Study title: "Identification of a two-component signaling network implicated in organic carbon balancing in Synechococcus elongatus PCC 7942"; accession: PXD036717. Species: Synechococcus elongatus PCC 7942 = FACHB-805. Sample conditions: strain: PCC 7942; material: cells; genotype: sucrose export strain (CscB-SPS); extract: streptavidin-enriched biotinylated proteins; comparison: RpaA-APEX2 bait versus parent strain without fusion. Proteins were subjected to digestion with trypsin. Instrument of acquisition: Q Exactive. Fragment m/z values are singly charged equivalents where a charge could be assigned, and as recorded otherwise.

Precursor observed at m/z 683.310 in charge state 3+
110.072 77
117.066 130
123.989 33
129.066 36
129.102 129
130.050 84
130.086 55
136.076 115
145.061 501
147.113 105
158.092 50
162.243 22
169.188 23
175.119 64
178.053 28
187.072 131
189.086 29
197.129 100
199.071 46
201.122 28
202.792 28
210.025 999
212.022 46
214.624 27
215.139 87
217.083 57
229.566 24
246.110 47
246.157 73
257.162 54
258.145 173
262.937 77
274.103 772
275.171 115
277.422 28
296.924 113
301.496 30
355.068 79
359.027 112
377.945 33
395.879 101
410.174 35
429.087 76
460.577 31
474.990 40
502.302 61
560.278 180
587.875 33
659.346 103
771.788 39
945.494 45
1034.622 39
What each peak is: 274.103 b3; 145.061 b2; 258.145 y2-NH3; 117.066 a2; 129.102 y1-H2O; 275.171 y2; 147.113 y1; 502.302 y4; 130.086 y1-NH3; 257.162 y2-H2O; 246.110 a3
ID: SGEISEDDARDQQDQVQK (0.90)
PTMs: none; Theoretical neutral mass: 2046.9090 Da; Backbone bonds with an ion: 5 of 17; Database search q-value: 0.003; From protein: Ribosome-recycling factor (frr, Q31QY0); Species: Synechococcus elongatus; Neutral mass: 2046.908 Da; Order taken from the database: S1-G2, I4-D14, Q15-V16